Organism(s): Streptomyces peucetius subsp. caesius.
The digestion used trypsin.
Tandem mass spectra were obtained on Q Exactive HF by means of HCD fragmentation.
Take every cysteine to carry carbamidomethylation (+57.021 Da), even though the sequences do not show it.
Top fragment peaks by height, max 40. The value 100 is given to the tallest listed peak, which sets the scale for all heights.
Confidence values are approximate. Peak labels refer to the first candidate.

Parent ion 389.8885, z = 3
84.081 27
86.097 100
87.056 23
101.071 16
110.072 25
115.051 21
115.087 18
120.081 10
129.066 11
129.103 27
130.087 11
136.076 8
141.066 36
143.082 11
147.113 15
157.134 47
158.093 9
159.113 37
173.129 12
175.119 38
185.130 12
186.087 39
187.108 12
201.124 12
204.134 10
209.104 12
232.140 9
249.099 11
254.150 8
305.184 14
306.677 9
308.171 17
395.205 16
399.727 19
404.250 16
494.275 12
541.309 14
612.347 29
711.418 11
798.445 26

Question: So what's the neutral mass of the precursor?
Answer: Subtract 1.00728 from the m/z and multiply the result by 3: 1166.644 Da.

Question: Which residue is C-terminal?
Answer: Lysine, i.e. K.

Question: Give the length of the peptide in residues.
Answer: 13 residues in total.

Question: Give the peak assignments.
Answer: 147.11 [y1], 204.13 [y2], 305.18 [y3], 404.25 [y4], 541.31 [y5], 612.35 [y6], 306.68 [y6^2], 711.42 [y7], 798.45 [y8], 399.73 [y8^2], 115.05 [b2], 186.09 [b3], 129.10 [y1-H2O], 130.09 [y1-NH3], 187.11 [y2-NH3], 87.06 [a2], 158.09 [a3], 101.07 [int(GA-CO)], 115.09 [int(AA-CO)], 129.07 [int(GA)], 143.08 [int(AA)], 157.13 [int(AL-CO)], 173.13 [int(LS-CO)], 185.13 [int(AL)], 201.12 [int(LS)], 209.10 [int(AH)], 308.17 [int(VAH)], 395.21 [int(SVAH)], 84.08 [imm K-NH3], 86.10 [imm L/I], 110.07 [imm H]

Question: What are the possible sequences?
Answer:
  GGAALSVAHVTGK 0.99

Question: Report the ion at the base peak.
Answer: At m/z 86.097 the ion is imm L/I, which denotes the immonium ion of leucine or isoleucine.